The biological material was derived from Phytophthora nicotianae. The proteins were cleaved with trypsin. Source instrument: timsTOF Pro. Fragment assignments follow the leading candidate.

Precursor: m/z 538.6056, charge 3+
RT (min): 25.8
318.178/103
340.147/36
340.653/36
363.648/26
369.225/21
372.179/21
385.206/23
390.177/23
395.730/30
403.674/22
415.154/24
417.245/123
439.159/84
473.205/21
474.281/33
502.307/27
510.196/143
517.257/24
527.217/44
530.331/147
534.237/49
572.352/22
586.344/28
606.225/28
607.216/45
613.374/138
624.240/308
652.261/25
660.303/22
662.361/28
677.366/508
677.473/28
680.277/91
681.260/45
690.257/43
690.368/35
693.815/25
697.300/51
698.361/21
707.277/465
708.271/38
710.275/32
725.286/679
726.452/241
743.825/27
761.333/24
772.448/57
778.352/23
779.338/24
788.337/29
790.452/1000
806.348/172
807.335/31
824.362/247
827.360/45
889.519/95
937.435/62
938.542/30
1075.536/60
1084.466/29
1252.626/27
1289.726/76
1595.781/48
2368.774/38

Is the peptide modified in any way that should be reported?
Yep: oxidation on M10.

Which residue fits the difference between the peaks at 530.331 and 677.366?
Subtraction gives 147.035, which matches the residue mass of methionine (M) with oxidation (147.035).

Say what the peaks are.
y_3 +GNK = 318.178, y_4 +V = 417.245, y_5 +L = 530.331, y_6 +M(+15.99) = 677.366, y_7 +I = 790.452, y_7++ = 395.730, y_8 +V = 889.519, b_4 = 439.159, b_5 +A = 510.196, b_6 +N = 624.240, b_7 +T = 725.286, b_8 +V = 824.362, b_9 +I = 937.435, b_10 +M(+15.99) = 1084.466, y_7-CH4SO = 726.452, b_6-H2O = 606.225, b_6-NH3 = 607.216, b_7-H2O = 707.277, b_8-H2O = 806.348, b_8-NH3 = 807.335, b_8-H2O++ = 403.674

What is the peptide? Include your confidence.
DHADANTVIM(+15.99)LVGNK (confidence 99%)

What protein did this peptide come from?
Retinal dehydrogenase 1 (AM588_10004950, A0A0W8DEU2), residues 113 to 127; the same sequence is also encoded elsewhere (other genes: 3).

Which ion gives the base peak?
At m/z 790.452: y_7, corresponding to the last 7 residues (IMLVGNK), charge 1+.

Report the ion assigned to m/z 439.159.
m/z 439.159 is labelled b_4, which refers to the first 4 residues (DHAD), charge 1+.

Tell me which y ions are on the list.
y3, y4, y5, y6, y7 and y8.